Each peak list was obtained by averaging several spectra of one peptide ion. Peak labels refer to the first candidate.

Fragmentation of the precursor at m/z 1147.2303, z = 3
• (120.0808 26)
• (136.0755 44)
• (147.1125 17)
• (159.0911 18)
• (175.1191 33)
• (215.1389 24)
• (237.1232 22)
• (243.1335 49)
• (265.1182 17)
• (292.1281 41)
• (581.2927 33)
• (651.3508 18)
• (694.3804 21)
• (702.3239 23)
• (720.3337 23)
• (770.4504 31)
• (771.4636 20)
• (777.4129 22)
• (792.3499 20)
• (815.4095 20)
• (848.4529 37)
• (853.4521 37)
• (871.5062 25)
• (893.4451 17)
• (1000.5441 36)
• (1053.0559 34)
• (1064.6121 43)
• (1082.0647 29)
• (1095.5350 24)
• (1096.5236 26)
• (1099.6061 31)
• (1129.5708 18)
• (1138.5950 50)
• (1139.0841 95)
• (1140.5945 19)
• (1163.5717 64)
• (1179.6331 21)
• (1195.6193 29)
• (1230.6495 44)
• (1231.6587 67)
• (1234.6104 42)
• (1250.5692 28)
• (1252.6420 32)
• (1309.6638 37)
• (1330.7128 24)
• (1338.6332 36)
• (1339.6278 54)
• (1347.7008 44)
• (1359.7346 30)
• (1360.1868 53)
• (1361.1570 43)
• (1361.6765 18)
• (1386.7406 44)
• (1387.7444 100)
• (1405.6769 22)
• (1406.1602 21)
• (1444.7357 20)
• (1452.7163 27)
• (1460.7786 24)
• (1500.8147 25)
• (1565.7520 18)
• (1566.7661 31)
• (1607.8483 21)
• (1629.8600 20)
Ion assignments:
175.1191 y1 +R
694.3804 y6
1064.6121 y10
1179.6331 y11 +N[Deamidated]
853.4521 y16²⁺
1053.0559 y20²⁺
1139.0841 y22²⁺ +GD
1195.6193 y23²⁺ +I
1252.6420 y24²⁺ +N
243.1335 b2 +LE
720.3337 b5 +YQW
1444.7357 y27-H2O²⁺
702.3239 b5-H2O
215.1389 a2
136.0755 imm Y
159.0911 imm W
Call: LEYQWTN[Deamidated]NIGDANTIGTRPDN[Deamidated]GLLSLGVSYR
Conf.: 0.75
Not ruled out: LEYQWTNN[Deamidated]IGDANTIGTRPDN[Deamidated]GLLSLGVSYR, probability 0.10; other, probability 0.15

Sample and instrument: Material from Escherichia coli was analysed. Fragmentation | HCD.